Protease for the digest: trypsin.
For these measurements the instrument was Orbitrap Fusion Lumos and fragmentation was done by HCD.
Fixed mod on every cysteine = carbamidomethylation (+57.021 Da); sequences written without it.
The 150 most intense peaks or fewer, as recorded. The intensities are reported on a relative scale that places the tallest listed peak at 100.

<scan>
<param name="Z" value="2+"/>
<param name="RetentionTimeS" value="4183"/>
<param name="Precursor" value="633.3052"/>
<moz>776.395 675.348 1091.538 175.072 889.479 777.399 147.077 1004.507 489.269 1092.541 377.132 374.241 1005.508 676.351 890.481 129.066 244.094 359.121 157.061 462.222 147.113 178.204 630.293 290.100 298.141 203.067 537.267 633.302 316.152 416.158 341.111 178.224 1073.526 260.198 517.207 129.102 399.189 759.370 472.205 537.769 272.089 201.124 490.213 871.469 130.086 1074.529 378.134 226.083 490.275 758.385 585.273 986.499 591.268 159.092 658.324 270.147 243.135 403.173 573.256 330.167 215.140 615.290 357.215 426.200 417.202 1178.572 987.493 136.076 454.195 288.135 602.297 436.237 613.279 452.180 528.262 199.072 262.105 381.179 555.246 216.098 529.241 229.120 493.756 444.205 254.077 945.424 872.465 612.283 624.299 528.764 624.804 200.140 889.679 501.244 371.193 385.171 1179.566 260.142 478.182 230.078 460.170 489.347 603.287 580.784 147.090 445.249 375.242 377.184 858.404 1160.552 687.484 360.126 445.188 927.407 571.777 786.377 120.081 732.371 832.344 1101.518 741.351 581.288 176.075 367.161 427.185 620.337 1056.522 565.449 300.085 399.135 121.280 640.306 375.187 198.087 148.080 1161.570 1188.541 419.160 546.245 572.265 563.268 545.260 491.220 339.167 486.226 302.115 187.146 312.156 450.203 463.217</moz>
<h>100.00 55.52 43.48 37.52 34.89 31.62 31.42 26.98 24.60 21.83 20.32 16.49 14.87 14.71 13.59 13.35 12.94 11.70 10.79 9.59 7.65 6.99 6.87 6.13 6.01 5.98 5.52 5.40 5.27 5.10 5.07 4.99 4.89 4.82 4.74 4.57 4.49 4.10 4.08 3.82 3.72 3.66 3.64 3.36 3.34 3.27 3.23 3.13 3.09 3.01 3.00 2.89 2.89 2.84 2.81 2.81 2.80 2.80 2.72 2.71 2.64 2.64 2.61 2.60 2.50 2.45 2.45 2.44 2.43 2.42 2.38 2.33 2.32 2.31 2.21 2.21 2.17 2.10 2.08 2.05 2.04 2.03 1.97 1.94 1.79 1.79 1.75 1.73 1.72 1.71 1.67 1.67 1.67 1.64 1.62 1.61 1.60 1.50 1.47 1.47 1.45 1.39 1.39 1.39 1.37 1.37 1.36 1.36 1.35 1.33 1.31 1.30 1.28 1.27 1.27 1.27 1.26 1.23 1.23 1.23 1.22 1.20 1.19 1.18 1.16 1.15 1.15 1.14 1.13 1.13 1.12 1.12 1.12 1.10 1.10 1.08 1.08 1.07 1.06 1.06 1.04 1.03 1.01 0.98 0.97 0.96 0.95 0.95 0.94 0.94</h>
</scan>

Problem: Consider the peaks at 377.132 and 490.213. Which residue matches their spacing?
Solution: The peaks are 113.081 apart, matching leucine or isoleucine (L/I) with residue mass 113.084.

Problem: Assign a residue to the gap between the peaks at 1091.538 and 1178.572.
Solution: Delta = 87.034; match: serine (S) (residue mass 87.032).

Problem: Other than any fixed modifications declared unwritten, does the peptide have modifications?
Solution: No, there is none to report.

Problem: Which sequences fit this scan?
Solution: SSSDLTWDNLK
Reliability: 99%
Also possible: none close

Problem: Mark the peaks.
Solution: 129.10 y1-H2O; 130.09 y1-NH3; 147.08 a2; 147.11 y1; 148.08 a2 13C; 157.06 b2-H2O; 159.09 imm(W); 175.07 b2; 176.08 b2 13C; 187.15 internal LT-CO; 201.12 internal DL-CO; 203.07 internal SD; 215.14 internal LT; 229.12 internal DL; 230.08 internal DN; 244.09 b3-H2O; 260.14 internal TW-CO; 260.20 y2; 262.11 b3; 272.09 internal SSD-H2O; 288.14 internal TW; 290.10 internal SSD; 298.14 internal SDL-H2O; 302.12 internal WD; 312.16 internal DLT-H2O; 316.15 internal SDL; 330.17 internal DLT; 357.22 y3-NH3; 359.12 b4-H2O; 360.13 b4-H2O 13C; 374.24 y3; 375.24 y3 13C; 377.13 b4; 378.13 b4 13C; 416.16 internal WDN; 417.20 internal SDLT; 436.24 y7-H2O++; 462.22 a5; 472.21 b5-H2O; 489.27 y4; 490.21 b5; 490.28 y4 13C; 491.22 b5 13C; 493.76 y8-H2O++; 517.21 internal TWDN; 529.24 internal WDNL; 537.27 y9-H2O++; 537.77 y9-H2O++ 13C; 563.27 a6; 573.26 b6-H2O; 580.78 y10-H2O++; 581.29 y10-H2O++ 13C; 591.27 b6; 624.30 p-H2O++; 624.80 p-H2O++ 13C; 633.30 p++; 658.32 y5-NH3; 675.35 y5; 676.35 y5 13C; 758.39 y6-H2O; 759.37 y6-NH3; 776.40 y6; 777.40 y6 13C; 871.47 y7-H2O; 872.47 y7-H2O 13C; 889.48 y7; 890.48 y7 13C; 986.50 y8-H2O; 1004.51 y8; 1005.51 y8 13C; 1073.53 y9-H2O; 1074.53 y9-H2O 13C; 1091.54 y9; 1092.54 y9 13C; 1160.55 y10-H2O; 1178.57 y10; 1179.57 y10 13C